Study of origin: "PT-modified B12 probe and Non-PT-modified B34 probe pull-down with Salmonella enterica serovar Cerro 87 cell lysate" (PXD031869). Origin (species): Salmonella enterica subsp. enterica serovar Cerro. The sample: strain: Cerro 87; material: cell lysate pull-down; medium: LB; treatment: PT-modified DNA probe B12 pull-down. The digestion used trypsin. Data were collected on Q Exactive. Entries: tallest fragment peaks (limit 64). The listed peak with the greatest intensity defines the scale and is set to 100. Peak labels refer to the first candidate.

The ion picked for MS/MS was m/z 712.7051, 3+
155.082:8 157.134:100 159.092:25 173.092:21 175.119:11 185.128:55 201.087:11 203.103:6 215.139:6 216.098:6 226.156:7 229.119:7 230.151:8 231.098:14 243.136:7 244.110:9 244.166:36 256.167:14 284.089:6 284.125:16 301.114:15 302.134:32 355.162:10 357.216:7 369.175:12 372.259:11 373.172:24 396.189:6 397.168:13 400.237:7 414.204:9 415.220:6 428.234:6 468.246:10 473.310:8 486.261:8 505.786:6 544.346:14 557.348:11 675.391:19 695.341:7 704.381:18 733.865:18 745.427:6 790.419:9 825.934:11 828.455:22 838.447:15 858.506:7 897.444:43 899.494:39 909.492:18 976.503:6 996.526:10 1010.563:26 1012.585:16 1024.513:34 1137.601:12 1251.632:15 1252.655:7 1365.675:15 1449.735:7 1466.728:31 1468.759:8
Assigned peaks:
| m/z | ion |
|---|---|
| 244.17 | y2 +PK |
| 372.26 | y3 +K |
| 473.31 | y4 +T |
| 544.35 | y5 +A |
| 675.39 | y6 +M |
| 838.45 | y7 +Y |
| 909.49 | y8 +A |
| 1024.51 | y9 +D |
| 1137.60 | y10 +L |
| 1251.63 | y11 +N |
| 1365.68 | y12 +N |
| 1466.73 | y13 +T |
| 733.87 | y13++ |
| 790.42 | y14++ +I |
| 825.93 | y15++ +A |
| 976.50 | y18++ +ATE |
| 185.13 | b2 +AI |
| 256.17 | b3 +A |
| 357.22 | b4 +T |
| 486.26 | b5 +E |
| 226.16 | y2-H2O |
| 468.25 | b5-H2O |
| 157.13 | a2 |
| 155.08 | int. AT-H2O |
| 173.09 | int. AT |
| 201.09 | int. EA |
| 203.10 | int. TE-CO |
| 215.14 | int. IT |
| 216.10 | int. TN |
| 229.12 | int. LD |
| 230.15 | int. TK |
| 231.10 | int. TE |
| 284.13 | int. ATE-H2O |
| 302.13 | int. ATE |
| 373.17 | int. ATEA |
| 415.22 | int. IATE |
Candidate sequences:
#1 AIATEAITNNLDAYMATKPK, probability 99%
Mods: none; Molecular formula: C93H154N24O31S; Mass error: +0.1 ppm; Share of listed intensity explained: 64%; Bond coverage: 17 of 19; Observed mass: 2135.093 Da; Order taken from the database: A1-I2, P19-K20